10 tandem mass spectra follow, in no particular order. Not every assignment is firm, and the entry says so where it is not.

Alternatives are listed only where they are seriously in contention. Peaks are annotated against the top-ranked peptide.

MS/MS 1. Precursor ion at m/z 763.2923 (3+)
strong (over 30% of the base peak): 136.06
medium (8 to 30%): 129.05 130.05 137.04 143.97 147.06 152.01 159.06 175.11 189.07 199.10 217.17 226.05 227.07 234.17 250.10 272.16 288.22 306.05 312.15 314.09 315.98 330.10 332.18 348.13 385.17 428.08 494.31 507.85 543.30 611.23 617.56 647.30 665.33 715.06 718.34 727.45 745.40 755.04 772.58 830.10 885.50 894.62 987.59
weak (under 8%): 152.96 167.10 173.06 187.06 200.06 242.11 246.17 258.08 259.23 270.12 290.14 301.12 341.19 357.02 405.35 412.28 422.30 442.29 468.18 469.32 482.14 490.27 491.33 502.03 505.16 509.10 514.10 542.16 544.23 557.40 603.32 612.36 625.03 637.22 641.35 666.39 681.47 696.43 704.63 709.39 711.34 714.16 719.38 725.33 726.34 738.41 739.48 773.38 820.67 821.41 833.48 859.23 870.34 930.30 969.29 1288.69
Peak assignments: 129.05 = y1-H2O; 147.06 = y1; 159.06 = Imm-W; 189.07 = a2; 199.10 = b2-H2O; 217.17 = b2; 234.17 = y2; 314.09 = b3-H2O; 332.18 = b3; 348.13 = y3; 385.17 = b4-H2O; 494.31 = y8(2+); 647.30 = b6; 709.39 = y12(2+); 772.58 = y14-H3PO4(2+); 821.41 = y14(2+); 830.10 = y15-H3PO4(2+); 894.62 = y16-H3PO4(2+); 987.59 = y8; 1288.69 = y11
Best hit: DTDAEDGS[Phospho]EADDERPAWNSK (very strong, 99%)
Modifications: phosphorylation on S8 | Precursor error: +0.0 ppm

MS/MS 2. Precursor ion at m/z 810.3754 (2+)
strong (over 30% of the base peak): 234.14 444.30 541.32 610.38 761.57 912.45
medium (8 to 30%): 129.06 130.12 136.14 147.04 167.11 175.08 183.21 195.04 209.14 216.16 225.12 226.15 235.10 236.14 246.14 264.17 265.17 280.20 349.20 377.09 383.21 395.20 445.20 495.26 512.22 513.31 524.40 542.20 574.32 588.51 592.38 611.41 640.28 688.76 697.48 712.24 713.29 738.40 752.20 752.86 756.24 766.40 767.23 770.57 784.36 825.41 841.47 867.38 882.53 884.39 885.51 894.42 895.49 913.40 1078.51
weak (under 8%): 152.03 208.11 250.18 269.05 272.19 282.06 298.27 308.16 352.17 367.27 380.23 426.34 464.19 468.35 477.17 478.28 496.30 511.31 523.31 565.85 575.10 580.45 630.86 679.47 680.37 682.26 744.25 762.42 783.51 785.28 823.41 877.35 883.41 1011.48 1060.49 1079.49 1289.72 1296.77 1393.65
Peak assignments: 129.06 = y1-H2O; 147.04 = y1; 208.11 = b2-H2O; 209.14 = b2-NH3; 216.16 = y2-H2O; 226.15 = b2; 234.14 = y2; 380.23 = b4-NH3; 426.34 = y4-H2O; 444.30 = y4; 445.20 = y4 13C; 511.31 = b5; 610.38 = y6-H3PO4; 640.28 = b6; 697.48 = b7 or y15-H3PO4(2+); 738.40 = y8-H3PO4; 761.57 = parent-H3PO4(2+); 766.40 = b8-H2O; 784.36 = b8; 785.28 = b8 13C; 823.41 = b9-H2O; 825.41 = y9-H3PO4; 841.47 = b9; 882.53 = y10-H3PO4; 883.41 = y10-H3PO4 13C; 884.39 = a10; 894.42 = b10-H2O; 895.49 = b10-NH3; 912.45 = b10; 913.40 = b10 13C; 1011.48 = y11-H3PO4; 1078.51 = b12-H3PO4; 1079.49 = b12-H3PO4 13C; 1296.77 = y14-H3PO4; 1393.65 = y15-H3PO4
Best hit: KPGNNEGSGAPS[Phospho]PLSK (very strong, 99%)
Modifications: phosphorylation on S12 | Precursor error: +0.6 ppm

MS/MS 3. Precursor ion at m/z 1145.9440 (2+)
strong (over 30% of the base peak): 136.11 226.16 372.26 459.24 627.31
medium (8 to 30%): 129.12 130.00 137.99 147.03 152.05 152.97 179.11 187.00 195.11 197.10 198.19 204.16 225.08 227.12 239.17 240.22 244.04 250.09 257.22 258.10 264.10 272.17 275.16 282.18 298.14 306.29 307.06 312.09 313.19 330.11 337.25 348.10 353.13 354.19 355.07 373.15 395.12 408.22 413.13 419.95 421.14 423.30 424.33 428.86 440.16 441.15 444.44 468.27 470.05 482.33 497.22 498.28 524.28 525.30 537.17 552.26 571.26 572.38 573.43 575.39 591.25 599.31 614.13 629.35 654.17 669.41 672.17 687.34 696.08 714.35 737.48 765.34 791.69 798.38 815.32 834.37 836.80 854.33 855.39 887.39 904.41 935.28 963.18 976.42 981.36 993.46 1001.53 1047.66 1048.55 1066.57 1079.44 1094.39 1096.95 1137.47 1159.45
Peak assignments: 129.12 = y1-H2O; 147.03 = y1; 257.22 = y2-H2O; 275.16 = y2; 372.26 = y3; 373.15 = y3 13C; 441.15 = b4; 459.24 = y4; 498.28 = b5; 572.38 = y5; 627.31 = b6; 669.41 = y6-H2O; 687.34 = y6; 714.35 = b7; 798.38 = y7-NH3; 815.32 = y7; 1001.53 = y9; 1079.44 = b10-H3PO4; 1096.95 = parent-H3PO4(2+)
Best hit: SESHGESS[Phospho]S[Phospho]ELGEQDLSPQK (moderate, 65%) / SESHGES[Phospho]S[Phospho]SELGEQDLSPQK (very weak, 20%) / SESHGES[Phospho]SS[Phospho]ELGEQDLSPQK (very weak, 15%)

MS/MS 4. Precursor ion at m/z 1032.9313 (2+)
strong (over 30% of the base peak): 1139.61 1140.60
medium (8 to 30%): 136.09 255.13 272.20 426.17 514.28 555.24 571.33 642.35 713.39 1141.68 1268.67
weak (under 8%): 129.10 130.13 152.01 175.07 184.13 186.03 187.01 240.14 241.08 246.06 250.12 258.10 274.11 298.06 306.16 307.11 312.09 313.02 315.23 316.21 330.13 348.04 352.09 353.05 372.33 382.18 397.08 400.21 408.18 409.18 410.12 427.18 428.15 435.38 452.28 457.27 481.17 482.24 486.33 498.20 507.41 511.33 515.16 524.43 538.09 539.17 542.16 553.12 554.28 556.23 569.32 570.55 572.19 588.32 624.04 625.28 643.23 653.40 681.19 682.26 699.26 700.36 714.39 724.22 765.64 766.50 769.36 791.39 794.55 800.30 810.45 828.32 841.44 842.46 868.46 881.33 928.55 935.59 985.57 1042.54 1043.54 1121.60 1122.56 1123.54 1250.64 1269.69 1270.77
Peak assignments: 175.07 = y1; 246.06 = a2; 255.13 = y2-NH3; 272.20 = y2; 274.11 = b2; 498.20 = b4; 514.28 = y5 or b6-H3PO4; 555.24 = b5; 556.23 = b5 13C; 571.33 = y6; 572.19 = y6 13C; 625.28 = y7-NH3; 642.35 = y7; 643.23 = y7 13C; 699.26 = b8-H3PO4; 700.36 = b8-H3PO4 13C; 713.39 = y8; 714.39 = y8 13C; 769.36 = a8; 828.32 = b9-H3PO4; 841.44 = y9; 842.46 = y9 13C; 928.55 = y10; 985.57 = y11; 1042.54 = y12; 1121.60 = y13-H2O; 1122.56 = y13-NH3; 1123.54 = y13-NH3 13C; 1139.61 = y13; 1140.60 = y13 13C; 1250.64 = y14-H2O; 1268.67 = y14; 1269.69 = y14 13C
Best hit: SWGS[Phospho]GGGQEPGGSQAAGGGQPR (strong, 95%)
Modifications: phosphorylation on S4 | Precursor error: +1.6 ppm

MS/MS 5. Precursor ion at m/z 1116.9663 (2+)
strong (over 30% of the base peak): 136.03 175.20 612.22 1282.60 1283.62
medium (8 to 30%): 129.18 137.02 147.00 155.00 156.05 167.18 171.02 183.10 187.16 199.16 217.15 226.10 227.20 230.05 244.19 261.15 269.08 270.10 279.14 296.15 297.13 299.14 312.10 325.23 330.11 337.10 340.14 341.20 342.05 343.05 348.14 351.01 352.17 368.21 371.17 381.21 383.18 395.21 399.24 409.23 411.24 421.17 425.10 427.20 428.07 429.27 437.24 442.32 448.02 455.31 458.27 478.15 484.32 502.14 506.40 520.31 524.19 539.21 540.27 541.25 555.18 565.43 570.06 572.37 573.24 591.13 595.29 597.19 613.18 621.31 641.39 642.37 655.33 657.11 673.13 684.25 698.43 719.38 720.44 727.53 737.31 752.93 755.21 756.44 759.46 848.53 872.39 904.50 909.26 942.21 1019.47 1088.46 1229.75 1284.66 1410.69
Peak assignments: no assignments
Best hit: unidentified

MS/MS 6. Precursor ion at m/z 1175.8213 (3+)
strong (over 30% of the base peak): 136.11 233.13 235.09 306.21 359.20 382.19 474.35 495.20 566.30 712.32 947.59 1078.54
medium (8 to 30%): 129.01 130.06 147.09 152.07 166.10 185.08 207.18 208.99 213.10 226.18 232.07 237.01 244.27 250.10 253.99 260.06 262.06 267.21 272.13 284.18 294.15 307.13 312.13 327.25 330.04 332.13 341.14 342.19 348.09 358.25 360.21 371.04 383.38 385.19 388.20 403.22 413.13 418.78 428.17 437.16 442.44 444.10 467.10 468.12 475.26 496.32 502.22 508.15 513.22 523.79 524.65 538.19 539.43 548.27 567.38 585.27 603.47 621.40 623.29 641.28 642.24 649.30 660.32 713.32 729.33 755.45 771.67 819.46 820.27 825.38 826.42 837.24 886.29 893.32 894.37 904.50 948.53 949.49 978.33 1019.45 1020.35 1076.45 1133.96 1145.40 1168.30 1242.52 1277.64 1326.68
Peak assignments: 147.09 = y1; 233.13 = a2; 262.06 = y2; 342.19 = y3-NH3; 358.25 = b3; 359.20 = y3; 360.21 = y3 13C; 388.20 = y7(2+); 474.35 = y4 or b9(2+); 495.20 = b4; 496.32 = b4 13C; 548.27 = b5-H2O; 566.30 = b5; 567.38 = b5 13C; 585.27 = y5-H2O; 660.32 = y6; 819.46 = b8; 820.27 = b8 13C; 904.50 = y8; 947.59 = b9; 948.53 = b9 13C; 1019.45 = y9; 1020.35 = y9 13C; 1076.45 = y10; 1078.54 = b10; 1145.40 = y11-H3PO4; 1277.64 = b12
Best hit: M[Oxidation]LPHAPGVQMQAIPEDAVHEDS[Phospho]GDEDGEDPDK (very strong, 98%)
Modifications: oxidation on M1 and phosphorylation on S22 | Precursor error: +1.0 ppm

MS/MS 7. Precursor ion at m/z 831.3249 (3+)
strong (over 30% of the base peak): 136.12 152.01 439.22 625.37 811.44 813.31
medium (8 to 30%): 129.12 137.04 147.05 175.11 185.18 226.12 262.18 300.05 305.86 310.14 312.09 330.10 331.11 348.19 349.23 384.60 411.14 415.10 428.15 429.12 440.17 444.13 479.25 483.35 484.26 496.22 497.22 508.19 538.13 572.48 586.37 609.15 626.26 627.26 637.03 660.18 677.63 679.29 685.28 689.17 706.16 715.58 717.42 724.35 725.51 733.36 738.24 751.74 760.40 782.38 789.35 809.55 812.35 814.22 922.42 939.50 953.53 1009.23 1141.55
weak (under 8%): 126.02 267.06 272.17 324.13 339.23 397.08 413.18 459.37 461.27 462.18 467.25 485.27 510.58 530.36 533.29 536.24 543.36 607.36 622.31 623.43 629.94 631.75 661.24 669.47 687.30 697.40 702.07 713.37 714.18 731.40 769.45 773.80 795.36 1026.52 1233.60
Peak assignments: 175.11 = y1; 262.18 = y2; 310.14 = b3; 349.23 = y3; 413.18 = b8(2+); 439.22 = b4; 440.17 = b4 13C; 479.25 = y4-NH3; 496.22 = y4; 536.24 = b5; 607.36 = y5-H2O; 625.37 = y5; 626.26 = y5 13C; 724.35 = y6 or b7; 733.36 = b13(2+); 811.44 = y7; 812.35 = y7 13C; 922.42 = y8-NH3; 939.50 = y8; 953.53 = b9; 1026.52 = y9; 1141.55 = y10
Best hit: GDHEPTSTQDS[Phospho]DDSQSVEFSSR picked at isotope +1 (weak, 50%) / GDHEPTS[Phospho]TQDSDDSQSVEFSSR picked at isotope +1 (very weak, 30%) / GDHEPT[Phospho]STQDSDDSQSVEFSSR picked at isotope +1 (very weak, 10%) / GDHEPTST[Phospho]QDSDDSQSVEFSSR picked at isotope +1 (very weak, 5%)

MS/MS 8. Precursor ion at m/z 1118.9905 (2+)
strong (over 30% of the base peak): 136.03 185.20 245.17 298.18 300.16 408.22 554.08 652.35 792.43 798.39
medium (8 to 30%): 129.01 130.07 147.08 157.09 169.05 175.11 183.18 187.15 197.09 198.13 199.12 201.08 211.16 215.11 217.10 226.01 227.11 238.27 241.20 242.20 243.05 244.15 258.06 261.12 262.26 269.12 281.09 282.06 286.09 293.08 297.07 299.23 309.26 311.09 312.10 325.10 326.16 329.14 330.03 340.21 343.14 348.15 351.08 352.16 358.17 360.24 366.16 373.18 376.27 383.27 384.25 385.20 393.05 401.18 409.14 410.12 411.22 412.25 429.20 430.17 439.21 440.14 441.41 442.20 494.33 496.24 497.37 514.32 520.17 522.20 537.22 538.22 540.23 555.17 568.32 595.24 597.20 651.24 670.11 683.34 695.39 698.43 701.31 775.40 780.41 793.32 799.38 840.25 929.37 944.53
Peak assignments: 130.07 = y1-NH3; 136.03 = Imm-Y; 147.08 = y1; 215.11 = a2; 243.05 = b2; 262.26 = y2; 282.06 = b3-H2O; 300.16 = b3; 343.14 = a4; 373.18 = y3-H2O; 537.22 = y4-NH3; 538.22 = y4-NH3 13C; 554.08 = y4; 555.17 = y4 13C; 568.32 = b7-H3PO4; 595.24 = b6; 701.31 = y5; 798.39 = y6; 799.38 = y6 13C; 929.37 = y7
Best hit: LEGAGS[Phospho]ATIAEVEMPFYEDK (weak, 60%) / LEGAGSAT[Phospho]IAEVEMPFYEDK (very weak, 35%)

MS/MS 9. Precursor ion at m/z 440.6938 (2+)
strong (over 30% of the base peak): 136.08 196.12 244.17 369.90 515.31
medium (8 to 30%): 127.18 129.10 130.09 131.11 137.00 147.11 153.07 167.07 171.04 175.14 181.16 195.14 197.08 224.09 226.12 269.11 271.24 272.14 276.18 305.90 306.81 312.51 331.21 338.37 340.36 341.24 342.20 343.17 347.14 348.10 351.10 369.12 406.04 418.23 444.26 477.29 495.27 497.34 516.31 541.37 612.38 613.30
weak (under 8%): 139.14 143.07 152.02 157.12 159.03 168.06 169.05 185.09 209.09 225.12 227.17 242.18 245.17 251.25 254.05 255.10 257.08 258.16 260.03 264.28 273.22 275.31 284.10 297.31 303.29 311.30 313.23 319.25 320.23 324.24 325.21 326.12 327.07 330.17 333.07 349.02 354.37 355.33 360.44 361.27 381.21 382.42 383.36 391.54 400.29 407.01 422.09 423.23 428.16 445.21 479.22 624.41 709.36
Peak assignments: 129.10 = y1-H2O; 147.11 = y1; 171.04 = b2-H3PO4; 226.12 = y2-H2O; 244.17 = y2; 269.11 = b2; 306.81 = y6(2+); 313.23 = y3-H2O; 331.21 = y3; 348.10 = b3-H2O; 400.29 = y4-H2O; 418.23 = y4; 515.31 = y5; 516.31 = y5 13C; 612.38 = y6; 613.30 = y6 13C
Best hit: TS[Phospho]PPSSPK (strong, 90%) / T[Phospho]SPPSSPK (very weak, 5%)
Modifications: phosphorylation on S2 | Precursor error: -1.0 ppm

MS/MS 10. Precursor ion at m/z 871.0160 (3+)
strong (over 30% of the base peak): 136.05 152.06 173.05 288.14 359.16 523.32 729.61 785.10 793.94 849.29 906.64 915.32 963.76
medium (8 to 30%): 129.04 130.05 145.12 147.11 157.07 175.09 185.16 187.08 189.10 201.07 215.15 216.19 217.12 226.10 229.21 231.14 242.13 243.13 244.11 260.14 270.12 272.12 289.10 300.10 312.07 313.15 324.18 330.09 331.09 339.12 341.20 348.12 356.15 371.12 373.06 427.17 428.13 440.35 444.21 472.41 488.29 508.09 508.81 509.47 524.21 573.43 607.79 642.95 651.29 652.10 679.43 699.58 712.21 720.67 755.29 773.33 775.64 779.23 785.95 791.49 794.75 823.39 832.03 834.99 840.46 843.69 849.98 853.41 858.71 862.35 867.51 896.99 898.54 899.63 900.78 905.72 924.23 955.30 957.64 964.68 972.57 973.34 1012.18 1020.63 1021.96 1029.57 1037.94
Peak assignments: 145.12 = a2; 173.05 = b2; 175.09 = y1; 260.14 = a3; 270.12 = b3-H2O; 272.12 = y2; 288.14 = b3; 359.16 = b4; 523.32 = y5; 524.21 = y5 13C; 679.43 = y6; 729.61 = b19(3+); 853.41 = b16-H3PO4(2+)
Best hit: DGDALDLEES[Phospho]SSS[Phospho]EHAERPPGPR (very weak, 35%) / DGDALDLEESS[Phospho]SS[Phospho]EHAERPPGPR (very weak, 30%) / DGDALDLEESS[Phospho]S[Phospho]SEHAERPPGPR (very weak, 10%) / DGDALDLEES[Phospho]SS[Phospho]SEHAERPPGPR (very weak, 10%)

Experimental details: Biological source: Mus musculus. Mass spectrometer: Orbitrap Fusion Lumos. Fragment tolerance: 0.5 m/z.